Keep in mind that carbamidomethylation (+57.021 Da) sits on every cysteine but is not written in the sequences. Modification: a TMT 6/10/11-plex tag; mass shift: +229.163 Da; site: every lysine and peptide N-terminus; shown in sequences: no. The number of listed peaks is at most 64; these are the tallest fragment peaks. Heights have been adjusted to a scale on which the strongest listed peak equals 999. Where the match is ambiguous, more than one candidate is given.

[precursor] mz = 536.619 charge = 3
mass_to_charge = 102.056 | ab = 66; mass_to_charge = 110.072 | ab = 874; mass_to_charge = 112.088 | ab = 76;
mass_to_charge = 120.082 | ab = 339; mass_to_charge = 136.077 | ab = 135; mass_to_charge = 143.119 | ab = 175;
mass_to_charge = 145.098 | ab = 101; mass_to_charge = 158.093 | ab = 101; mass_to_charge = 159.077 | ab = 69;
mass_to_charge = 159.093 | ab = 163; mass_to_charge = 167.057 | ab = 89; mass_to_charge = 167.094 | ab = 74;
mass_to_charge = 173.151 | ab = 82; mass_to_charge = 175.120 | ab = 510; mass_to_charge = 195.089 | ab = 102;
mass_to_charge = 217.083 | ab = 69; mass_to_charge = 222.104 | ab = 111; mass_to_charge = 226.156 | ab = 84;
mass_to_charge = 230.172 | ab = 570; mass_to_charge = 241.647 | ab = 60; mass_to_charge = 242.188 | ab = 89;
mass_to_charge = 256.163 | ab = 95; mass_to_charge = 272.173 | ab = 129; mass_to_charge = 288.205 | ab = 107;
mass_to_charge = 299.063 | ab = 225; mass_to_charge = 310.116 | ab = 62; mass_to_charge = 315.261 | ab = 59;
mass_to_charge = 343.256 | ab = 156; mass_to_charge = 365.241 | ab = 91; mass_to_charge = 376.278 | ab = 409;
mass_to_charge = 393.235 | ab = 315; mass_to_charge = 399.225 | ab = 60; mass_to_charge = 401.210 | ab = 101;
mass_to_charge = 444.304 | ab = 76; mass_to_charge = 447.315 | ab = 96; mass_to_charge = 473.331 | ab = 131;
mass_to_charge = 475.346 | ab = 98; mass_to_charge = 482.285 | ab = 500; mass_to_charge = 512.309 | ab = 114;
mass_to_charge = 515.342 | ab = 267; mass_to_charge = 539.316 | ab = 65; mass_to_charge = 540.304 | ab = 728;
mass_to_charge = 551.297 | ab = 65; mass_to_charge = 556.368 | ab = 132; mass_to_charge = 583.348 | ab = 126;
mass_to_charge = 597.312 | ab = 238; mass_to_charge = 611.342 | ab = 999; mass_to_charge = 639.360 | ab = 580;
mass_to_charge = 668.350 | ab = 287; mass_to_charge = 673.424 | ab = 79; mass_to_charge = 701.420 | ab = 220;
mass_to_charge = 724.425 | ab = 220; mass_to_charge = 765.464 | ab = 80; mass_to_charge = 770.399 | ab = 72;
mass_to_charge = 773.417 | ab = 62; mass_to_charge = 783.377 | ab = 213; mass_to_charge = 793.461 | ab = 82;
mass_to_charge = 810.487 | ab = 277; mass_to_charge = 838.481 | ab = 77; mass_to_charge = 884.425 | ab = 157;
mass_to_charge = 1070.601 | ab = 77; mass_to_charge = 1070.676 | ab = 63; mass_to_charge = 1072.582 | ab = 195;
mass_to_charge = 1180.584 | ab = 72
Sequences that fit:
1. YFALTDADGHLR, probability 99%
PTMs: only the fixed ones | Explained intensity: 58% | Backbone bonds with an ion: 10 of 11 | Protein match: Glycine--tRNA ligase beta subunit (glyS, Q0KEA0) | Precursor neutral mass: 1606.835 Da
Ions assigned:
mass_to_charge = 102.056 | ab = 66 | ann = none; mass_to_charge = 110.072 | ab = 874 | ann = H immonium; mass_to_charge = 112.088 | ab = 76 | ann = R-NH3 immonium;
mass_to_charge = 120.082 | ab = 339 | ann = F immonium; mass_to_charge = 136.077 | ab = 135 | ann = Y immonium; mass_to_charge = 143.119 | ab = 175 | ann = none;
mass_to_charge = 145.098 | ab = 101 | ann = none; mass_to_charge = 158.093 | ab = 101 | ann = y(1)-NH3; mass_to_charge = 159.077 | ab = 69 | ann = none;
mass_to_charge = 159.093 | ab = 163 | ann = none; mass_to_charge = 167.057 | ab = 89 | ann = none; mass_to_charge = 167.094 | ab = 74 | ann = GH-CO internal;
mass_to_charge = 173.151 | ab = 82 | ann = none; mass_to_charge = 175.120 | ab = 510 | ann = y(1); mass_to_charge = 195.089 | ab = 102 | ann = GH internal;
mass_to_charge = 217.083 | ab = 69 | ann = TD internal; mass_to_charge = 222.104 | ab = 111 | ann = none; mass_to_charge = 226.156 | ab = 84 | ann = none;
mass_to_charge = 230.172 | ab = 570 | ann = intact tag; mass_to_charge = 241.647 | ab = 60 | ann = y(4)++; mass_to_charge = 242.188 | ab = 89 | ann = none;
mass_to_charge = 256.163 | ab = 95 | ann = none; mass_to_charge = 272.173 | ab = 129 | ann = none; mass_to_charge = 288.205 | ab = 107 | ann = y(2);
mass_to_charge = 299.063 | ab = 225 | ann = none; mass_to_charge = 310.116 | ab = 62 | ann = DGH internal; mass_to_charge = 315.261 | ab = 59 | ann = none;
mass_to_charge = 343.256 | ab = 156 | ann = none; mass_to_charge = 365.241 | ab = 91 | ann = a(1); mass_to_charge = 376.278 | ab = 409 | ann = none;
mass_to_charge = 393.235 | ab = 315 | ann = b(1); mass_to_charge = 399.225 | ab = 60 | ann = none; mass_to_charge = 401.210 | ab = 101 | ann = none;
mass_to_charge = 444.304 | ab = 76 | ann = none; mass_to_charge = 447.315 | ab = 96 | ann = none; mass_to_charge = 473.331 | ab = 131 | ann = none;
mass_to_charge = 475.346 | ab = 98 | ann = none; mass_to_charge = 482.285 | ab = 500 | ann = y(4); mass_to_charge = 512.309 | ab = 114 | ann = a(2);
mass_to_charge = 515.342 | ab = 267 | ann = none; mass_to_charge = 539.316 | ab = 65 | ann = none; mass_to_charge = 540.304 | ab = 728 | ann = b(2);
mass_to_charge = 551.297 | ab = 65 | ann = none; mass_to_charge = 556.368 | ab = 132 | ann = none; mass_to_charge = 583.348 | ab = 126 | ann = a(3);
mass_to_charge = 597.312 | ab = 238 | ann = y(5); mass_to_charge = 611.342 | ab = 999 | ann = b(3); mass_to_charge = 639.360 | ab = 580 | ann = none;
mass_to_charge = 668.350 | ab = 287 | ann = y(6); mass_to_charge = 673.424 | ab = 79 | ann = none; mass_to_charge = 701.420 | ab = 220 | ann = none;
mass_to_charge = 724.425 | ab = 220 | ann = b(4); mass_to_charge = 765.464 | ab = 80 | ann = none; mass_to_charge = 770.399 | ab = 72 | ann = none;
mass_to_charge = 773.417 | ab = 62 | ann = none; mass_to_charge = 783.377 | ab = 213 | ann = y(7); mass_to_charge = 793.461 | ab = 82 | ann = none;
mass_to_charge = 810.487 | ab = 277 | ann = none; mass_to_charge = 838.481 | ab = 77 | ann = none; mass_to_charge = 884.425 | ab = 157 | ann = y(8);
mass_to_charge = 1070.601 | ab = 77 | ann = none; mass_to_charge = 1070.676 | ab = 63 | ann = none; mass_to_charge = 1072.582 | ab = 195 | ann = none;
mass_to_charge = 1180.584 | ab = 72 | ann = none

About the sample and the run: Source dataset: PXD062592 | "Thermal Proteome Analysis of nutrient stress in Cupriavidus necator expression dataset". The sample was taken from Cupriavidus necator H16. Conditions of this sample: strain: H16; material: cells. The protein sample was treated with trypsin for digestion. Instrument | Q Exactive. These are deconvoluted peaks, so an ion of higher charge, the precursor included, can appear at its 1+ m/z.